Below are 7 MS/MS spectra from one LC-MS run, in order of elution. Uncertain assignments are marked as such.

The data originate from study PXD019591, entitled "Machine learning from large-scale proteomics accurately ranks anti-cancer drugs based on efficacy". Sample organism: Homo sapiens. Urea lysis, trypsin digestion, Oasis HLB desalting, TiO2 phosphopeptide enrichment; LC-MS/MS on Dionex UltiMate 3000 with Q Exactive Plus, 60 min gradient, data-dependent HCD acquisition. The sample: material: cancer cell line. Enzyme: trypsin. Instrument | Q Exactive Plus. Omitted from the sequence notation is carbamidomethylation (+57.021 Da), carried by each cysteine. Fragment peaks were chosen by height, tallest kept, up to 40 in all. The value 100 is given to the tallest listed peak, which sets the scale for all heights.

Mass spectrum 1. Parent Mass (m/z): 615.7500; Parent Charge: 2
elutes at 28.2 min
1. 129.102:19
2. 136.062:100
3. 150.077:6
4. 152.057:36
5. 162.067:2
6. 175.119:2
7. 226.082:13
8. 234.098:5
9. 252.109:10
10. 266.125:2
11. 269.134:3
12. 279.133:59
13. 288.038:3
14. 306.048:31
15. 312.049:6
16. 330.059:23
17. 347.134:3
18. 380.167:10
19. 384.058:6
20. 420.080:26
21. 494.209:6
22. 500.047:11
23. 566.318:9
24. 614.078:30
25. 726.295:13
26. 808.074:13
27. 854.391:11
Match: GGHQNS(+79.97)YKPY
Reliability: confident
Error: -1.0 ppm; Bonds covered: 4 of 9; Residues the ladder does not order: G1-H3, S6-K8, P9-Y10
Ions assigned: 234.098 b3-H2O+, 252.109 b3+, 279.133 y2+, 380.167 b4+, 494.209 b5+, 726.295 b7-H3PO4+, 854.391 b8-H3PO4+

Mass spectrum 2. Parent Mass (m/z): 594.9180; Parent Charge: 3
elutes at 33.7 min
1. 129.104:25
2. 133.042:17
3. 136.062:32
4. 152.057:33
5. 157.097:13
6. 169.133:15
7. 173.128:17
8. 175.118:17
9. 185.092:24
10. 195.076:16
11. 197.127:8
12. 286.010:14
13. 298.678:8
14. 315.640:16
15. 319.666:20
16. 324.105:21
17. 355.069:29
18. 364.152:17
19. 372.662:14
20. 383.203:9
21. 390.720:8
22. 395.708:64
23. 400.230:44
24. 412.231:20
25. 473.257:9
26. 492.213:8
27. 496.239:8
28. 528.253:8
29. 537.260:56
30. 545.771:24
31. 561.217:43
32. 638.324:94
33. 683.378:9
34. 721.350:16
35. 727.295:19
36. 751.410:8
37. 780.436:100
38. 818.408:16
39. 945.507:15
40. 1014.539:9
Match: RS(+79.97)PAS(+79.97)PSCPSPVPQR
Reliability: fairly confident
Error: +0.0 ppm; Bonds covered: 6 of 14; Residues the ladder does not order: R1-S2, P3-C8, P11-V12, P13-Q14
Ions assigned: 133.042 C(cam) immonium, 175.118 y1+, 298.678 y5++, 324.105 b2+, 383.203 y3-NH3+, 390.720 y7++, 400.230 y3+, 561.217 b5-H3PO4+, 683.378 y6+, 780.436 y7+

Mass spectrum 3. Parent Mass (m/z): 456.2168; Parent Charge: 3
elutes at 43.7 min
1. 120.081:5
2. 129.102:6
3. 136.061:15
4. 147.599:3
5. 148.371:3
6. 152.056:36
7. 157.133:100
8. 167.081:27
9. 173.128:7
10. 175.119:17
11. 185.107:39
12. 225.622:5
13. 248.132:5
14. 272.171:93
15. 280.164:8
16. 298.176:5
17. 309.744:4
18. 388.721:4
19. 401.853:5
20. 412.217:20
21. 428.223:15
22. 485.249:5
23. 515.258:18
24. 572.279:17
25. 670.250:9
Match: ALPSLNTGSSS(+79.97)PR
Reliability: leaning
Alternative assignments: ALPSLNTGSS(+79.97)SPR (doubtful)
The peaks do not settle the modification site.
Ions assigned, assuming the first: 157.133 a2+, 175.119 y1+, 272.171 y2+, 280.164 LPS-H2O internal, 298.176 LPS internal, 412.217 PSLN internal, 428.223 y4-H3PO4+, 515.258 y5-H3PO4+, 572.279 y6-H3PO4+, 670.250 y6+

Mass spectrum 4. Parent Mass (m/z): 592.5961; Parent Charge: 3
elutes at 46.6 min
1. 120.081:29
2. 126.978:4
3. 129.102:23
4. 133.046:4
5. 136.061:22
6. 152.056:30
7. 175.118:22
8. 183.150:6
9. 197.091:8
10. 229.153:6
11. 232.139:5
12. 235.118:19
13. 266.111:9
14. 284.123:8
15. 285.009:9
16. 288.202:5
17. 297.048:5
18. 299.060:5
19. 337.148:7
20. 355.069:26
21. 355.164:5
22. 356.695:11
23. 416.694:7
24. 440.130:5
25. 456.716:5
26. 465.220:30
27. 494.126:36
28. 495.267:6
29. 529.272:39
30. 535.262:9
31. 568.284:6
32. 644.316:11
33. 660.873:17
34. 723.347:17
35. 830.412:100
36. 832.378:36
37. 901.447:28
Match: (+42.01)-ATSATS(+79.97)PHAPGFPAEGR
Reliability: tentative
Alternative assignments: (+42.01)-ATS(+79.97)ATSPHAPGFPAEGR (doubtful); (+42.01)-AT(+79.97)SATSPHAPGFPAEGR (doubtful)
The peaks do not settle the modification site.
Ions assigned, assuming the first: 120.081 F immonium, 175.118 y1+, 197.091 b2-H2O+, 232.139 y2+, 235.118 PH internal, 284.123 b3-H2O+, 355.164 b4-H2O+, 529.272 y5+, 568.284 y11++, 830.412 y8+, 901.447 y9+

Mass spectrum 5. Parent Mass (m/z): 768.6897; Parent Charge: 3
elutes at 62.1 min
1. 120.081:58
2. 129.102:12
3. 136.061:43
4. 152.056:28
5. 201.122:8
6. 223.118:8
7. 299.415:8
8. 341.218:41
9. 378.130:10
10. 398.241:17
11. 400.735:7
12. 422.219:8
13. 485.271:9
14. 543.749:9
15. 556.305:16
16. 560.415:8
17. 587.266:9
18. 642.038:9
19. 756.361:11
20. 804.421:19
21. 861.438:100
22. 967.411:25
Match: SSRS(+79.97)QLDLFDDVGTFASGPPK
Reliability: doubtful
Alternative assignments: SS(+79.97)RSQLDLFDDVGTFASGPPK (doubtful); S(+79.97)SRSQLDLFDDVGTFASGPPK (doubtful)
The peaks do not settle the modification site.
Ions assigned, assuming the first: 120.081 F immonium, 129.102 y1-H2O+, 341.218 y3+, 378.130 FDD internal, 398.241 y4+, 422.219 y9-H2O++, 485.271 y5+, 556.305 y6+, 587.266 y12-NH3++, 756.361 b7-H3PO4+, 804.421 y8+, 861.438 y9+, 967.411 b8+

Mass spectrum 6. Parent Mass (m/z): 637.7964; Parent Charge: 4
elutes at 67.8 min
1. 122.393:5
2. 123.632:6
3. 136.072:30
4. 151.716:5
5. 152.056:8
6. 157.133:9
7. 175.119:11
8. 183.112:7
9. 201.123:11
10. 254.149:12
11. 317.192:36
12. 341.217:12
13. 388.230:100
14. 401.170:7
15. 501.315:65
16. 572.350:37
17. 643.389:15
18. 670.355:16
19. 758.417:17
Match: LS(+79.97)AITMALQYGSESEEDAALAAAR
Reliability: doubtful
Alternative assignments: LSAIT(+79.97)MALQYGSESEEDAALAAAR (doubtful); LSAITMALQYGSES(+79.97)EEDAALAAAR (doubtful); LSAITMALQYGS(+79.97)ESEEDAALAAAR (doubtful)
The peaks do not settle the modification site.
Ions assigned, assuming the first: 175.119 y1+, 183.112 b2-H3PO4+, 254.149 b3-H3PO4+, 317.192 y3+, 388.230 y4+, 501.315 y5+, 572.350 y6+, 643.389 y7+, 670.355 b7-H3PO4+, 758.417 y8+

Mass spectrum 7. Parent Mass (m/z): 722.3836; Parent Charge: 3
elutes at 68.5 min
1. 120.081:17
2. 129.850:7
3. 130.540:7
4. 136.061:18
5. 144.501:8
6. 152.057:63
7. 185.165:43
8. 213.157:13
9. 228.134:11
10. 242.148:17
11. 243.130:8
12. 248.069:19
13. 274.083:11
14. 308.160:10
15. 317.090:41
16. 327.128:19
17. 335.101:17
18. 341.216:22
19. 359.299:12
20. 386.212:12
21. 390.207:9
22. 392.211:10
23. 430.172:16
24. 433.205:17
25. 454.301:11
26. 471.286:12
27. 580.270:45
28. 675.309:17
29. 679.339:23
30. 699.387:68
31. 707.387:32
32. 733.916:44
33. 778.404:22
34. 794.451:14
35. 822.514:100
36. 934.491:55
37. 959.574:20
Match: VIQLM(+15.99)PS(+79.97)PIMHPLILNPR
Reliability: fairly confident
Error: -0.6 ppm; Bonds covered: 6 of 17; Residues the ladder does not order: V1-I2, M5-M10, P12-L15, N16-R18
Ions assigned: 185.165 a2+, 213.157 b2+, 341.216 b3+, 386.212 y3+, 454.301 b4+, 733.916 y13-H3PO4++, 822.514 y7+, 959.574 y8+